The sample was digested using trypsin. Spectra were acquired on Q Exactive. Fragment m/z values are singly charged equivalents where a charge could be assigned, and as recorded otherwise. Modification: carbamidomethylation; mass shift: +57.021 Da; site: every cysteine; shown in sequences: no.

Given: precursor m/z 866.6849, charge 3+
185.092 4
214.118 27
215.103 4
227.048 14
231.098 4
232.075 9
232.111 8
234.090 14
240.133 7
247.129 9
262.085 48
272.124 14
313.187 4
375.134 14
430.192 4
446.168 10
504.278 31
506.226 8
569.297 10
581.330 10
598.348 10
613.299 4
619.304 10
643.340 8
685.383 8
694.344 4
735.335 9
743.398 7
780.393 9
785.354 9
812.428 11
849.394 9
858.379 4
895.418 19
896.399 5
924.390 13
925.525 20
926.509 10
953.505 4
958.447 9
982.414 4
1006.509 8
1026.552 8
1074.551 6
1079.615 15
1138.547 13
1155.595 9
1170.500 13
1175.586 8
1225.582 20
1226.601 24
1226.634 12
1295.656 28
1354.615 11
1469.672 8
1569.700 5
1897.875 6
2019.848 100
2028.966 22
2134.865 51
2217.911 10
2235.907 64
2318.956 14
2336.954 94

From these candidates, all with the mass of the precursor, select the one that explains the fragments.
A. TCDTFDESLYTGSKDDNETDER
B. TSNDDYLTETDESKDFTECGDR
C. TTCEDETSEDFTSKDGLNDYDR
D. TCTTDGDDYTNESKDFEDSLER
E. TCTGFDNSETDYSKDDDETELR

TCTTDGDDYTNESKDFEDSLER, labeled D. The b and y ions that match come to 2 for A, 0 for B, 1 for C, 15 for D and 4 for E.

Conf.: firm, 99%
Marked peaks: 504.278 [y4] | 619.304 [y5] | 895.418 [y7] | 1138.547 [y9] | 1225.582 [y10] | 613.299 [y10++] | 1354.615 [y11] | 1569.700 [y13] | 785.354 [y13++] | 924.390 [y15++] | 2019.848 [y17] | 2134.865 [y18] | 2235.907 [y19] | 2336.954 [y20] | 262.085 [b2] | 858.379 [y14-NH3++] | 2217.911 [y19-H2O] | 2318.956 [y20-H2O] | 446.168 [b4-H2O] | 234.090 [a2]